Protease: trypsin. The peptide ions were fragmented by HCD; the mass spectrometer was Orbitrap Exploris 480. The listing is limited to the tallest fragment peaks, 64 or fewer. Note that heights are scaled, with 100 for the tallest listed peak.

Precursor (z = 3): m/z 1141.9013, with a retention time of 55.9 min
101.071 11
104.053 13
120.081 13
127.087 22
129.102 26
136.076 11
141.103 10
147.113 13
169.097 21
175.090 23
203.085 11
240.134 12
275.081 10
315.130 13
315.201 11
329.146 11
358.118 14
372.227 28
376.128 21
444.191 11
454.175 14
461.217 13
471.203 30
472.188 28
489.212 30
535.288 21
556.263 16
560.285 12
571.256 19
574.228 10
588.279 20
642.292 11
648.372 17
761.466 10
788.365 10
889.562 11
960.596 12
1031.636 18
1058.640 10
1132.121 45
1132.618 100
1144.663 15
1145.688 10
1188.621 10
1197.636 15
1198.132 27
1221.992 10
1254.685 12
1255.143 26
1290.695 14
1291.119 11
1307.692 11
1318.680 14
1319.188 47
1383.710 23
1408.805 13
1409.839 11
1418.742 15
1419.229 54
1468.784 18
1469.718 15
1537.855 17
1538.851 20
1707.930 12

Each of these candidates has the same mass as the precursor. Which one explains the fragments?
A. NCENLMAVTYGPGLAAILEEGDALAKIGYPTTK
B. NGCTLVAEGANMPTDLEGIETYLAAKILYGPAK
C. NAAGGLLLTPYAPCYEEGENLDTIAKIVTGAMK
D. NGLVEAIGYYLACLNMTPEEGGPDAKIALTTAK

Best fit: B
Matched b and y fragment ions: 2 for A, 20 for B, 2 for C and 1 for D.

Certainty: 90%
Peaks accounted for: 104.05 Imm-M | 129.10 y1-H2O | 136.08 Imm-Y | 141.10 int PA-CO | 147.11 y1 | 169.10 int PA | 275.08 b3 | 315.20 y3 | 329.15 int AEGA | 358.12 b4-H2O | 372.23 y4 | 376.13 b4 | 444.19 int NMPT | 461.22 a5 | 471.20 b5-H2O | 472.19 b5-NH3 | 489.21 b5 | 535.29 y5 | 556.26 int PTDLE | 560.29 a6 | 571.26 b6-NH3 | 588.28 b6 | 642.29 b7-NH3 | 648.37 y6 | 761.47 y7 | 788.37 b8 | 889.56 y8 | 960.60 y9 | 1031.64 y10 | 1132.12 y21(2+) | 1132.62 y21(2+) M+1 | 1188.62 y22-H2O(2+) | 1197.64 y22(2+) | 1198.13 y22(2+) M+1 | 1318.68 y25(2+) | 1408.81 y13 | 1418.74 y27(2+) | 1537.86 y14 | 1538.85 y14 M+1